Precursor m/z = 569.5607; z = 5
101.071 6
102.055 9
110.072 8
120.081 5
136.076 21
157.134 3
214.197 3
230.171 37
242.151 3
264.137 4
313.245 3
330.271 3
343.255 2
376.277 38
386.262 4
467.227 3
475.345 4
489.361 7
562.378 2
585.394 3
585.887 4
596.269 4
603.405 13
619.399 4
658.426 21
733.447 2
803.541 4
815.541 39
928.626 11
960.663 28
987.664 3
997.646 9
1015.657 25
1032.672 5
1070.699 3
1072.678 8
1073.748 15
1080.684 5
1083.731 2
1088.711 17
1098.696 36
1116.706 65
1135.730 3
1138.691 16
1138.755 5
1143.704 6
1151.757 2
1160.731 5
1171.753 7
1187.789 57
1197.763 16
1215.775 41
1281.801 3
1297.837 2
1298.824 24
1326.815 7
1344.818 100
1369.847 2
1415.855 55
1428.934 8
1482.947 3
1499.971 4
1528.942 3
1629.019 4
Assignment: (tmt)-IK(tmt)DLSTVEALQNLK(tmt)NLK(tmt)
Est. probability: 0.99
PTMs: a TMT 6/10/11-plex tag on the N-terminus, a TMT 6/10/11-plex tag on K2, a TMT 6/10/11-plex tag on K14 and a TMT 6/10/11-plex tag on K17
Molecular formula: C117[13C]16H231N27[15N]4O35
Theoretical neutral mass: 2842.7667 Da
Cleavages seen: 15 of 16
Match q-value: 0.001
Fragment assignments:
mz,ion
101.071,imm. Q
102.055,imm. E
230.171,whole tag
242.151,int LQ
343.255,b1
376.277,y1
489.361,y2
585.394,y3-H2O
585.887,y6-NH3^2+
603.405,y3
658.426,y7^2+
815.541,b3
928.626,b4
960.663,y4
987.664,a5
997.646,b5-H2O
1015.657,b5
1073.748,y5
1088.711,a6
1098.696,b6-H2O
1116.706,b6
1187.789,y6
1197.763,b7-H2O
1215.775,b7
1298.824,y7-NH3
1326.815,b8-H2O
1344.818,b8
1415.855,b9
1428.934,y8
1482.947,y9-NH3
1499.971,y9
1528.942,b10
1629.019,y10

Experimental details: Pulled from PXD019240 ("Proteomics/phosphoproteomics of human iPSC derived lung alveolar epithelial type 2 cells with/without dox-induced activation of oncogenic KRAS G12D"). The sample analysed here came from Homo sapiens. Proteins were proteolysed with trypsin. The mass spectrometer was Q Exactive HF-X. Note that fragments of known charge are reported as if singly charged.